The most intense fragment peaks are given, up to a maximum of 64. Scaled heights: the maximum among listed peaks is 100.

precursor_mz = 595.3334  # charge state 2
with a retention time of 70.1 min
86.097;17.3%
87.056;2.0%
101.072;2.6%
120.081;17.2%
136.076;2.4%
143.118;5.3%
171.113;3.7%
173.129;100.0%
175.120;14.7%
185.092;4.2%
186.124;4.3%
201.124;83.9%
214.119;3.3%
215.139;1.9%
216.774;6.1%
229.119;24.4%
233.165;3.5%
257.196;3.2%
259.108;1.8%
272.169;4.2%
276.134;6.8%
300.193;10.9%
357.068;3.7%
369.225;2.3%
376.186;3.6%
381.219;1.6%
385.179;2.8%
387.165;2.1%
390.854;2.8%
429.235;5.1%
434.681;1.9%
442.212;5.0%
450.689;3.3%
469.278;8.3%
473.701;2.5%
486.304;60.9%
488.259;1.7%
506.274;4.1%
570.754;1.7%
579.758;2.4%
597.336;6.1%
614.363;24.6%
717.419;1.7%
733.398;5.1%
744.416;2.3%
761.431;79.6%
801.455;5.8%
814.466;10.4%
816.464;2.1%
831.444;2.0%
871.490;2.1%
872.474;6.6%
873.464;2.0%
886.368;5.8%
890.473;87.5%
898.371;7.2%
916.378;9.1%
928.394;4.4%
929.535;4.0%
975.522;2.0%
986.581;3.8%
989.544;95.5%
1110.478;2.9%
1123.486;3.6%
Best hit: SIVEFQPTLR
Conf.: 0.99
Elemental formula: C54H88N14O16 | Calculated monoisotopic mass: 1188.6503 Da | Error: +1.7 ppm | Protein match: Conserved oligomeric Golgi complex subunit 1 (COG1, Q8WTW3) | Position in protein: 327-336 | Order not shown by the fragments: S1-I2, P7-L9
Fragment matches: 175.12 is y(1), 486.30 is y(4), 614.36 is y(5), 761.43 is y(6), 381.22 is y(6) 2+, 890.47 is y(7), 989.54 is y(8), 201.12 is b(2), 300.19 is b(3), 429.24 is b(4), 469.28 is y(4)-NH3, 597.34 is y(5)-NH3, 173.13 is a(2), 215.14 is int. TL, 229.12 is int. VE, 276.13 is int. FQ, 376.19 is int. VEF, 86.10 is immonium L/I, 101.07 is immonium Q, 120.08 is immonium F

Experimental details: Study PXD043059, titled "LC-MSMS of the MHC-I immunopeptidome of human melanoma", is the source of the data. Source organism: Homo sapiens. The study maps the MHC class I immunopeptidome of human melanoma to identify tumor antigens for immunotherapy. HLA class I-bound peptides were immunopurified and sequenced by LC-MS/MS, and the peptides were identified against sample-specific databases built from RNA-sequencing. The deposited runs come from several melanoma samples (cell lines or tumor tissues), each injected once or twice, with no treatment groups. Conditions of this sample: extract: MHC class I immunoprecipitated peptides. Measurement was carried out with no protease digestion. Mass spectrometer: orbitrap.